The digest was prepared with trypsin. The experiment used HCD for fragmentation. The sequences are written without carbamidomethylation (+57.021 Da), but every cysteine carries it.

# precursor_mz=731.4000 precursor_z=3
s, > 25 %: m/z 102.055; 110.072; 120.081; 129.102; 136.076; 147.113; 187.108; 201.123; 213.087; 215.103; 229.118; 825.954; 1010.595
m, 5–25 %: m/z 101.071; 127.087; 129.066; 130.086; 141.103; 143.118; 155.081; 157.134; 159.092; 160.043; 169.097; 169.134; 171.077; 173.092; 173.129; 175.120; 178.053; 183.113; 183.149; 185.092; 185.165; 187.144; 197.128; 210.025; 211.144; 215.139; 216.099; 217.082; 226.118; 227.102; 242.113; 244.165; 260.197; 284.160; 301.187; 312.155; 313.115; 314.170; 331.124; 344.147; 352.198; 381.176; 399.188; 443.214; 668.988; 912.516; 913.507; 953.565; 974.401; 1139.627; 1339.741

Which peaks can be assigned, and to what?
147.11 y1 +K, 244.17 y2 +P, 301.19 y3 +G, 953.57 y9, 1010.60 y10 +G, 1139.63 y11 +E, 1339.74 y13 +SL, 825.95 y16^2 +PDV, 215.10 b2 +VD, 314.17 b3 +V, 443.21 b4 +E, 129.10 y1-H2O, 130.09 y1-NH3, 284.16 y3-NH3, 187.11 a2, 312.16 int VPD, 344.15 int DVE, 399.19 int PDVS, 102.06 immonium E

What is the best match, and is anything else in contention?
VDVEVPDVSLEGPEGKLKGPK
P(correct): 0.99

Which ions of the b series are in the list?
b2, b3 and b4.